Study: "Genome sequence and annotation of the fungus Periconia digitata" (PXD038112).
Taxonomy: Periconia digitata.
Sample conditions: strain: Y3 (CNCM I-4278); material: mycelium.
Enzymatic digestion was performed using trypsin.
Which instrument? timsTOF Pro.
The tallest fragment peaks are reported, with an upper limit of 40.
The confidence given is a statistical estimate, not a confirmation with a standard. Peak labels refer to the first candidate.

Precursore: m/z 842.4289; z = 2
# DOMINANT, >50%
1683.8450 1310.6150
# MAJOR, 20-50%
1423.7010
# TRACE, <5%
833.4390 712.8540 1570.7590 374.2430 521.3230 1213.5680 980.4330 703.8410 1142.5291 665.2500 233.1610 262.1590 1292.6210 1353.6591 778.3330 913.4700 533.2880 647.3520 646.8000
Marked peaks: 233.1610 -> a2, 374.2430 -> b3, 533.2880 -> y5, 646.8000 -> y12-H2O²⁺, 665.2500 -> internal-PADDEH, 703.8410 -> y13-NH3²⁺, 1142.5291 -> y10, 1213.5680 -> y11, 1292.6210 -> y12-H2O, 1310.6150 -> y12, 1353.6591 -> b12, 1423.7010 -> y13, 1570.7590 -> y14, 1683.8450 -> p
Proposed peptides:
1. IFLPADDEHLTTPSK - secure
Modified residues: none; Calculated mass: 1682.8516 Da; Precursor error: -4.9 ppm; Intensity explained: 93%; Bonds covered: 7 of 14; Specificity: one end was not made by the enzyme; Residues the ladder does not order: D6-L10, P13-K15